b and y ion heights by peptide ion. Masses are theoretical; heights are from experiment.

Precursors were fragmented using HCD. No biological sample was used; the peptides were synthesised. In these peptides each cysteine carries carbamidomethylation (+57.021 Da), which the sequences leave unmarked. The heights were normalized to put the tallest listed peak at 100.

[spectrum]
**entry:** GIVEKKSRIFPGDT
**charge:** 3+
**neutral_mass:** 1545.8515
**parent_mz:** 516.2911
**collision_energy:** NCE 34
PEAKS
	add_peak(120.066, 100) [y1]
	add_peak(171.113, 44) [b2]
	add_peak(714.404, 44) [b13^2+]
	add_peak(579.853, 43) [b10^2+]
	add_peak(656.890, 28) [b12^2+]
	add_peak(270.181, 25) [b3]
	add_peak(389.167, 20) [y4]
	add_peak(235.092, 19) [y2]
	add_peak(449.777, 12) [b8^2+]
	add_peak(688.880, 10) [y12^2+]
	add_peak(506.319, 9) [b9^2+]
	add_peak(399.224, 6) [b4]
	add_peak(574.825, 5) [y10^2+]
	add_peak(628.380, 5) [b11^2+]
	add_peak(639.346, 3) [y11^2+]
	add_peak(892.452, 3) [y8]
	add_peak(1020.547, 3) [y9]
	add_peak(527.319, 2) [b5]
	add_peak(536.235, 2) [y5]
	add_peak(898.547, 2) [b8]
	add_peak(1011.631, 2) [b9]
	add_peak(1148.642, 1) [y10]

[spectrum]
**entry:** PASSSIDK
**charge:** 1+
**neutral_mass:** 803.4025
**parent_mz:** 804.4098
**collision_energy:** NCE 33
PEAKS
	add_peak(658.304, 100) [b7]
	add_peak(636.320, 82) [y6]
	add_peak(256.129, 77) [b3]
	add_peak(430.193, 77) [b5]
	add_peak(462.256, 68) [y4]
	add_peak(262.140, 62) [y2]
	add_peak(169.097, 57) [b2]
	add_peak(343.161, 48) [b4]
	add_peak(549.288, 48) [y5]
	add_peak(707.357, 37) [y7]
	add_peak(375.224, 33) [y3]
	add_peak(543.277, 20) [b6]
	add_peak(147.113, 17) [y1]

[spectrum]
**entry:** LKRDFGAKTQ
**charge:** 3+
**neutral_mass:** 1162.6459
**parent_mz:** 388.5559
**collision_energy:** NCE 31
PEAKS
	add_peak(525.788, 100) [y9^2+]
	add_peak(257.161, 39) [b4^2+]
	add_peak(147.076, 38) [y1]
	add_peak(248.124, 34) [y2]
	add_peak(461.741, 23) [y8^2+]
	add_peak(504.278, 21) [y5]
	add_peak(513.314, 18) [b4]
	add_peak(788.441, 14) [b7]
	add_peak(458.772, 12) [b8^2+]
	add_peak(376.219, 11) [y3]
	add_peak(394.724, 10) [b7^2+]
	add_peak(509.296, 10) [b9^2+]
	add_peak(651.346, 7) [y6]
	add_peak(330.695, 6) [b5^2+]
	add_peak(447.256, 6) [y4]
	add_peak(199.647, 4) [b3^2+]
	add_peak(326.177, 3) [y6^2+]
	add_peak(359.206, 3) [b6^2+]

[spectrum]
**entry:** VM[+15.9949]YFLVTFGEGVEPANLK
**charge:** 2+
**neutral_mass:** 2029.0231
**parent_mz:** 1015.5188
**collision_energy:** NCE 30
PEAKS
	add_peak(542.330, 100) [y5]
	add_peak(247.111, 48) [b2]
	add_peak(1261.642, 47) [y12]
	add_peak(1013.526, 42) [y10]
	add_peak(410.174, 37) [b3]
	add_peak(1160.595, 24) [y11]
	add_peak(670.327, 22) [b5]
	add_peak(827.462, 22) [y8]
	add_peak(1360.711, 22) [y13]
	add_peak(557.243, 20) [b4]
	add_peak(671.372, 19) [y6]
	add_peak(507.267, 12) [y10^2+]
	add_peak(1473.795, 10) [y14]
	add_peak(374.240, 7) [y3]
	add_peak(770.441, 7) [y7]
	add_peak(956.505, 7) [y9]
	add_peak(769.395, 6) [b6]
	add_peak(147.113, 4) [y1]
	add_peak(260.197, 2) [y2]
	add_peak(445.277, 2) [y4]
	add_peak(1620.863, 2) [y15]
	add_peak(1783.927, 2) [y16]

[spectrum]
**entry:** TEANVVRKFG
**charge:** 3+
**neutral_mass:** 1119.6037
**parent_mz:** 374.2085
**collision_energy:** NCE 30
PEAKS
	add_peak(606.372, 100) [y5]
	add_peak(445.764, 87) [y8^2+]
	add_peak(705.441, 52) [y6]
	add_peak(410.245, 46) [y7^2+]
	add_peak(819.484, 33) [y7]
	add_peak(507.304, 31) [y4]
	add_peak(510.285, 28) [y9^2+]
	add_peak(353.224, 27) [y6^2+]
	add_peak(231.098, 25) [b2]
	add_peak(223.108, 21) [y2]
	add_peak(449.759, 12) [b8^2+]
	add_peak(303.690, 8) [y5^2+]
	add_peak(351.203, 8) [y3]
	add_peak(890.521, 4) [y8]
	add_peak(523.293, 3) [b9^2+]
	add_peak(254.156, 2) [y4^2+]
	add_peak(302.135, 1) [b3]